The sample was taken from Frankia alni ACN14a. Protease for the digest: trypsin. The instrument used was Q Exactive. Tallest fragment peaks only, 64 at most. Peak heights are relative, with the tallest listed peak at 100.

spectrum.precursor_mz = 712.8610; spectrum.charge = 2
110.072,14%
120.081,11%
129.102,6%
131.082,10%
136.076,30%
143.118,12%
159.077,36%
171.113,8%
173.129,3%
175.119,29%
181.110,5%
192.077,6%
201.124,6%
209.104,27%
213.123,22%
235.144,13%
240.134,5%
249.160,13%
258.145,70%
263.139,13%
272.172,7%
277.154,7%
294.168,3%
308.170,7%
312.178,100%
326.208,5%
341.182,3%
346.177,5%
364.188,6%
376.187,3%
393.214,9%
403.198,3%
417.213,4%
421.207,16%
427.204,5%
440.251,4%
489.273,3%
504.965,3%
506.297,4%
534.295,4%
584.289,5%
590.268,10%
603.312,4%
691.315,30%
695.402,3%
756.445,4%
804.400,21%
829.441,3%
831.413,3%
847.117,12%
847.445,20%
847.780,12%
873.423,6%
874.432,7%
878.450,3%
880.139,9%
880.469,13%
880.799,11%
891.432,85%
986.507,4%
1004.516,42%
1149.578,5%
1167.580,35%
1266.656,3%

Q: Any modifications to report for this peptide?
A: Negative.

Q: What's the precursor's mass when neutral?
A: The calculation (m/z − 1.00728) × 2 returns 1423.707 Da.

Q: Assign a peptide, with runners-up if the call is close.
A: SAVYLSLTYDHR [confident, 99%]

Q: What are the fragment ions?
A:
* 110.072 = Imm-H
* 131.082 = a2
* 136.076 = Imm-Y
* 143.118 = internal-AV-28
* 159.077 = b2
* 171.113 = internal-AV
* 173.129 = internal-LS-28
* 175.119 = y1
* 201.124 = internal-LS
* 235.144 = internal-VY-28
* 240.134 = b3-18
* 249.160 = internal-YL-28
* 258.145 = b3
* 263.139 = internal-VY
* 277.154 = internal-YL
* 294.168 = y2-18
* 312.178 = y2
* 346.177 = internal-YLS-18
* 364.188 = internal-YLS
* 393.214 = a4
* 403.198 = b4-18
* 421.207 = b4
* 427.204 = y3
* 506.297 = a5
* 534.295 = b5
* 584.289 = y9^2+
* 590.268 = y4
* 603.312 = b6-18
* 691.315 = y5
* 804.400 = y6
* 873.423 = y7-18
* 874.432 = y7-18 M+1
* 891.432 = y7
* 986.507 = y8-18
* 1004.516 = y8
* 1149.578 = y9-18
* 1167.580 = y9
* 1266.656 = y10

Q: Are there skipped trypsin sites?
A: It has none.

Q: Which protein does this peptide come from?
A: Dihydrolipoamide acetyltransferase component of pyruvate dehydrogenase complex (sucB, Q0RFF3), residues 461 to 472.

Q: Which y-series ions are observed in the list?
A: y1, y2, y3, y4, y5, y6, y7, y8, y9 and y10.

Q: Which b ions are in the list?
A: b2, b3, b4 and b5.